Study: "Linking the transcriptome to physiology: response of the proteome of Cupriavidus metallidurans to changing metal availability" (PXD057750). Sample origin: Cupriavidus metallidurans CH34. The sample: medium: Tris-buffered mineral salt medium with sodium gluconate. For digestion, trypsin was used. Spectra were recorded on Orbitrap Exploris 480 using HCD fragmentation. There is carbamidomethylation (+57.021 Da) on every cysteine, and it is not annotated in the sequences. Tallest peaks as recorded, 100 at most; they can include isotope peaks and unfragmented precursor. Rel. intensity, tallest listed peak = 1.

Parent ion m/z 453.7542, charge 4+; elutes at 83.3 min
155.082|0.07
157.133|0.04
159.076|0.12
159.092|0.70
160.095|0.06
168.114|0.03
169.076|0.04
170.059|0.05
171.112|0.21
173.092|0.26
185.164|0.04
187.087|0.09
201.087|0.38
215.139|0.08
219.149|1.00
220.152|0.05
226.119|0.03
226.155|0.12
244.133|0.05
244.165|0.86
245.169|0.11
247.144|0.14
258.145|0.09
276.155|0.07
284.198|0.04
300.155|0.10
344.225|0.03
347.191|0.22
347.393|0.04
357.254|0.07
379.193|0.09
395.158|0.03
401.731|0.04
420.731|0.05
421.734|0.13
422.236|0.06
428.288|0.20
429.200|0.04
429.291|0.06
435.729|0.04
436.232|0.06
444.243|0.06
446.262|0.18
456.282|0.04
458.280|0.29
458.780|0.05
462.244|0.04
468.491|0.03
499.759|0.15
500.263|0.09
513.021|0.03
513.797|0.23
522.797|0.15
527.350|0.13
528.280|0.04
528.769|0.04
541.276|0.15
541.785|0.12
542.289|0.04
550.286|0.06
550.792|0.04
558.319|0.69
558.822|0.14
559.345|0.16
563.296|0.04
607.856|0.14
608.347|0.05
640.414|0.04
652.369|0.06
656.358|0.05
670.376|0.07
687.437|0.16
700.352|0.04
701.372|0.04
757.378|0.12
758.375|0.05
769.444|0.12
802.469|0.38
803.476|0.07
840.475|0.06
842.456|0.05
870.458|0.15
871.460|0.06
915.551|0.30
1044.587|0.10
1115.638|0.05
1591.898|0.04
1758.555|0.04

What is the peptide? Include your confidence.
SAGPHLHGIQTWVALPK
Confidence: 99%

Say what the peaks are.
b2: 159.076
immonium W: 159.092
immonium W isotope: 160.095
internal AGP: 226.119
y2-H2O: 226.155
y2: 244.165
y2 isotope: 245.169
internal VAL: 284.198
y3: 357.254
b8++: 379.193
y4: 428.288
y4 isotope: 429.291
b9++: 435.729
internal HGIQ: 436.232
b13+++: 462.244
b10++: 499.759
b10++ isotope: 500.263
y5: 527.350
b11-H2O++: 541.276
b11++: 550.286
b11++ isotope: 550.792
b6: 563.296
b7: 700.352
b8: 757.378
b8 isotope: 758.375
b9: 870.458
b9 isotope: 871.460
Likely interfering peptide: FVAEIDKLVAEK (3+), giving b2 247.144, y2 276.155, y3 347.191, y4 446.262, y5 559.345, y6 687.437, y7 802.469, y8 915.551, y10 1115.638